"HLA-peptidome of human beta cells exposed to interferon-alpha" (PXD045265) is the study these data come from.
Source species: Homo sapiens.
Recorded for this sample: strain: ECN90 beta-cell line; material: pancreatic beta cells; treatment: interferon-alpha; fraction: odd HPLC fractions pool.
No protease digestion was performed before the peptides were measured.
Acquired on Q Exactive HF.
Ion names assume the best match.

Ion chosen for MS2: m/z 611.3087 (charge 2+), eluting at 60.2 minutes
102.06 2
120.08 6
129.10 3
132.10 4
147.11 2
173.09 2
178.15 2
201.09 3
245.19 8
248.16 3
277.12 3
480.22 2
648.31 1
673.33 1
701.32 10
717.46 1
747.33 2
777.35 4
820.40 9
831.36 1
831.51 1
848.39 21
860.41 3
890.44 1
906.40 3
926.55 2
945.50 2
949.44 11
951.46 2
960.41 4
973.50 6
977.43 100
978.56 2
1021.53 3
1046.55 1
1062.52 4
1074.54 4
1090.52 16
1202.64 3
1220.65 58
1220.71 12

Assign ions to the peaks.
102.06 [immonium E], 120.08 [immonium F], 132.10 [y1], 173.09 [a2], 201.09 [b2], 245.19 [y2], 277.12 [internal FE], 480.22 [b8-H2O++], 673.33 [a6], 701.32 [b6], 820.40 [a7], 831.36 [b7-NH3], 848.39 [b7], 949.44 [a8], 960.41 [b8-NH3], 977.43 [b8], 1021.53 [y8], 1062.52 [a9], 1090.52 [b9]

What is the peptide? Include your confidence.
AEERSQFEIL, probability 99%

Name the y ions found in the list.
y1, y2 and y8.

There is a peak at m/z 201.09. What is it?
The ion at m/z 201.09 is b2, corresponding to the first 2 residues (AE), charge 1+.

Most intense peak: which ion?
The ion b8 accounts for m/z 977.43: the first 8 residues (AEERSQFE), charge 1+.

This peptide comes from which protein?
Probable ATP-dependent RNA helicase DDX27 (DDX27, Q96GQ7), residues 665 to 674.